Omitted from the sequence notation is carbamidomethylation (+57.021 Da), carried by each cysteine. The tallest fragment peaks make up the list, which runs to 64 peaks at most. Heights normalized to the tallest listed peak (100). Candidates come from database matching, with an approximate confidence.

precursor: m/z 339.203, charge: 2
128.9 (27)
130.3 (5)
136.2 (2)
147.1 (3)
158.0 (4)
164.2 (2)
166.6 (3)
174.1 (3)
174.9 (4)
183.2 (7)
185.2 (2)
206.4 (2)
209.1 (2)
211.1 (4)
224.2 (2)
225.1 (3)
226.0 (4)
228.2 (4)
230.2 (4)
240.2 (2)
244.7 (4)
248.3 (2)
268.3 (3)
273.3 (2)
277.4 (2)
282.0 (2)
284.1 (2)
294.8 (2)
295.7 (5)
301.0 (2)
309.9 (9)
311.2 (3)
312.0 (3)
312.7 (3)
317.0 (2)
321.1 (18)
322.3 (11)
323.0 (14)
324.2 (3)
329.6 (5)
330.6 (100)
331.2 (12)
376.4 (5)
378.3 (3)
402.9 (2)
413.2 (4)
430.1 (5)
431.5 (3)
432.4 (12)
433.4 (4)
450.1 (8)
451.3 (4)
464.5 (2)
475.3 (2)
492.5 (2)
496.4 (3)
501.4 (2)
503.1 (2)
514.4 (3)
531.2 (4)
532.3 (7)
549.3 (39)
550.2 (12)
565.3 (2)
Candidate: KVGAFGV
Confidence in the match: moderate
Observed mass: 676.391 Da
Fragment matches: b2-NH3 at 211.1, b2 at 228.2, p-H2O^2 at 330.6, y5 at 450.1, y6 at 549.3, y6 M+1 at 550.2

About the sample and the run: Derived from Mus musculus. Recorded for this sample: strain: Neuro2A; material: anti-FLAG immunoprecipitate from whole cell extract; extract: anti-FLAG affinity purification, SDS-PAGE. Enzyme: trypsin. Acquired on LTQ Orbitrap. Fragment masses are of low resolution, good to about 0.5 m/z.